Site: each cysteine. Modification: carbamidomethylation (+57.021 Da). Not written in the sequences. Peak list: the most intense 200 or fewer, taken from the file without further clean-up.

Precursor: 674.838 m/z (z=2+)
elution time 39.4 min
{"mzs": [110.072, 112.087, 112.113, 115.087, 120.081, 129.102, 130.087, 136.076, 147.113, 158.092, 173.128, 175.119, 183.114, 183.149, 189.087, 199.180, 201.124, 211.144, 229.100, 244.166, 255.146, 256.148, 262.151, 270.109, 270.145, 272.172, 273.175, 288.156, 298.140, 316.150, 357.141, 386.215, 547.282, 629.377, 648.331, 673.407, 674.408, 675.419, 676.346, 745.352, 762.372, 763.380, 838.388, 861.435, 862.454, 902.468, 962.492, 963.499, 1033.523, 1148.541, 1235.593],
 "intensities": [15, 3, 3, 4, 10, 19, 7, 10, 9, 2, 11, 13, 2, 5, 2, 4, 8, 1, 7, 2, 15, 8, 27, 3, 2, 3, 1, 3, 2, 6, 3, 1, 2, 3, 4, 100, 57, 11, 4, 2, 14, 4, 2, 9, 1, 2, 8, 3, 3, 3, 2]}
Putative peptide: LSDATVNTVADSR, probability 0.99
Modifications: none
Molecular formula: C54H93N17O23
Calculated monoisotopic mass: 1347.6630 Da
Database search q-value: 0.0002
Neutral mass: 1347.661 Da
Explained peaks:
112.087  imm(R-NH3)
158.092  y1-NH3
173.128  a2
175.119  y1
183.114  b2-H2O
201.124  b2
262.151  y2
288.156  a3
298.140  b3-H2O
316.150  b3
547.282  y5
648.331  y6
745.352  y7-NH3
762.372  y7
763.380  y7 isotope
861.435  y8
962.492  y9
963.499  y9 isotope
1033.523  y10
1148.541  y11
1235.593  y12

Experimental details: The sample was prepared from Arabidopsis thaliana. Liquid-grown seedling roots treated with NAA; DTSSP crosslinking, microsome solubilisation in CHAPS, anti-GFP magnetic bead co-IP; short SDS-PAGE, in-gel trypsin digestion; C18 nanoLC 60 min gradient, Q Exactive HF, top-12 HCD. enzyme=trypsin.